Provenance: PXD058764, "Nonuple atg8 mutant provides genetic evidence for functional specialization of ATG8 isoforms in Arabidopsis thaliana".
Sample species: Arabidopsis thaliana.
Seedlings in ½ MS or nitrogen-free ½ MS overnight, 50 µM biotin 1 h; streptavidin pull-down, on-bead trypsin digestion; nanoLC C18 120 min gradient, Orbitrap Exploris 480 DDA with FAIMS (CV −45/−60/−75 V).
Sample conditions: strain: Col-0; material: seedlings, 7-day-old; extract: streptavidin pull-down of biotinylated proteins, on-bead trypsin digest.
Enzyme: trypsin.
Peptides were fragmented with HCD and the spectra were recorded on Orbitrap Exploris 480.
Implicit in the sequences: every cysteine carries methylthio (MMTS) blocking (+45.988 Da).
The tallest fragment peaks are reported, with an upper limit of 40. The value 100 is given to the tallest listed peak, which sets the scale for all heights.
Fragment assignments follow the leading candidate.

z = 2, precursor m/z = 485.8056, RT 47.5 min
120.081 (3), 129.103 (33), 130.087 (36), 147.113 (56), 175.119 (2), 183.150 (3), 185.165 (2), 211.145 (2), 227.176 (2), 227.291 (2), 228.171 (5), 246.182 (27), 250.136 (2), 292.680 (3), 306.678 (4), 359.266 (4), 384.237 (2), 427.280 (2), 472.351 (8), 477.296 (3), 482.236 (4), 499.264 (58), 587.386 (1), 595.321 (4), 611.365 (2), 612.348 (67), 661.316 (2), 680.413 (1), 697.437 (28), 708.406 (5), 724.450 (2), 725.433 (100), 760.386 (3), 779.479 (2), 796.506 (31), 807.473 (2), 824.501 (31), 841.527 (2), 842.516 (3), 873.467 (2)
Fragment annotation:
- 129.10: y1-H2O
- 130.09: y1-NH3
- 147.11: y1
- 227.18: int(LL)
- 228.17: y2-H2O
- 246.18: y2
- 250.14: b4^2
- 306.68: b5^2
- 359.27: y3
- 384.24: b3
- 472.35: y4
- 477.30: precursor-NH3^2
- 482.24: b4-NH3
- 499.26: b4
- 595.32: b5-NH3
- 612.35: b5
- 697.44: a6
- 708.41: b6-NH3
- 725.43: b6
- 796.51: a7
- 807.47: b7-NH3
- 824.50: b7
Putative peptide: RLNDLLVK
Estimated confidence: 99%
Mods: none
Explained intensity: 93%
Cleavages seen: 5 of 7
Observed mass: 969.597 Da